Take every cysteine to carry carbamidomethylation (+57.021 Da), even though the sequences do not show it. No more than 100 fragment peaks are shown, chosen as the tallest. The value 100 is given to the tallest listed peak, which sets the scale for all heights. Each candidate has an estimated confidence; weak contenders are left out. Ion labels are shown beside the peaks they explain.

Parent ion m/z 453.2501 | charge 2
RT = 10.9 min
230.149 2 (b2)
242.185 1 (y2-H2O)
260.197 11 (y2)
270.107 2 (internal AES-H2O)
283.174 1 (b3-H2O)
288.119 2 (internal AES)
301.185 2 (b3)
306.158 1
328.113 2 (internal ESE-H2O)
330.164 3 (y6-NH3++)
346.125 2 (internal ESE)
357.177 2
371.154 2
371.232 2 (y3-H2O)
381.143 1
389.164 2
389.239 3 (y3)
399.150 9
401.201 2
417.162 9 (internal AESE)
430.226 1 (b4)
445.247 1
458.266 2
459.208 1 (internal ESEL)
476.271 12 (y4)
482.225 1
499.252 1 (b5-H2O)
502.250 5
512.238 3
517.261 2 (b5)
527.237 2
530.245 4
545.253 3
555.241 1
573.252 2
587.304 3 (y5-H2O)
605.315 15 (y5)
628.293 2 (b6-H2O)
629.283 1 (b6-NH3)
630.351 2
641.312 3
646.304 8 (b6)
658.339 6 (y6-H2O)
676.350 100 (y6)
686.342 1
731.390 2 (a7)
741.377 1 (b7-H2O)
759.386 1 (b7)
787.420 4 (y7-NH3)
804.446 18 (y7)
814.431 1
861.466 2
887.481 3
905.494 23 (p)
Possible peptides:
  TKAESELK (99%)
Modified residues: none
Formula: C38H68N10O15
Precursor mass error: -1.0 ppm
Explained intensity: 81%
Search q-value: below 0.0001
Protein: Lon protease (lon, B8GX12)
Taxon: Caulobacter vibrioides
Residues whose order the peaks leave open: none

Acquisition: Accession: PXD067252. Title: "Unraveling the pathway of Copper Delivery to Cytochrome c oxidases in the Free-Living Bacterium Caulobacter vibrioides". In terms of species, the sample is from Caulobacter vibrioides NA1000. Recorded for this sample: strain: NA1000; material: whole cells. The digest was prepared with trypsin. The spectra were recorded on timsTOF Pro.